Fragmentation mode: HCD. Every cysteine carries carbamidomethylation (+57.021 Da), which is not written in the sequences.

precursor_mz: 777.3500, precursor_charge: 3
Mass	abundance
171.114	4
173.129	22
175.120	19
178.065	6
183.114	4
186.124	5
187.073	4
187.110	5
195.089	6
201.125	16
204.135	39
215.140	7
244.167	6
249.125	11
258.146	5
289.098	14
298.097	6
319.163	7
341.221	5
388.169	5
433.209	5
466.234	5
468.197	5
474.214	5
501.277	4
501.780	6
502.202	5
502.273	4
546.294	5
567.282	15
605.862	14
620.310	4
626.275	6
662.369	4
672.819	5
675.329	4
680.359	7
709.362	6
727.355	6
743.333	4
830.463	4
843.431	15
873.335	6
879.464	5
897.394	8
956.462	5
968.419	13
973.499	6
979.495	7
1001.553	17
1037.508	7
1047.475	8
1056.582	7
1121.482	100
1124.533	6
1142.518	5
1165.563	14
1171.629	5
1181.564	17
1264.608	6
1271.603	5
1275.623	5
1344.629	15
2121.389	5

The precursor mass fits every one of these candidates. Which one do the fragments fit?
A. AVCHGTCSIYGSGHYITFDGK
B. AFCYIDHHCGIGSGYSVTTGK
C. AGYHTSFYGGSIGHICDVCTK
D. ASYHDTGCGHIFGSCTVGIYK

Candidate A. b and y ions that find a matching peak: 15 for A, 2 for B, 0 for C and 0 for D.

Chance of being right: 99%
Fragment ions: y2+ (204.135); y3+ (319.163); y4+ (466.234); y5+ (567.282); y6+ (680.359); y7+ (843.431); y9+ (1037.508); y10+ (1124.533); y11+ (1181.564); y12+ (1344.629); y12++ (672.819); b2+ (171.114); b4+ (468.197); b6+ (626.275); b8+ (873.335); y2-H2O+ (186.124); y2-NH3+ (187.110); y20-NH3++ (1121.482); b9-H2O+ (968.419); internal SI-CO (173.129); internal SI-H2O (183.114); internal HG (195.089); internal SI (201.125); internal IT (215.140); internal TF (249.125); internal CH (298.097)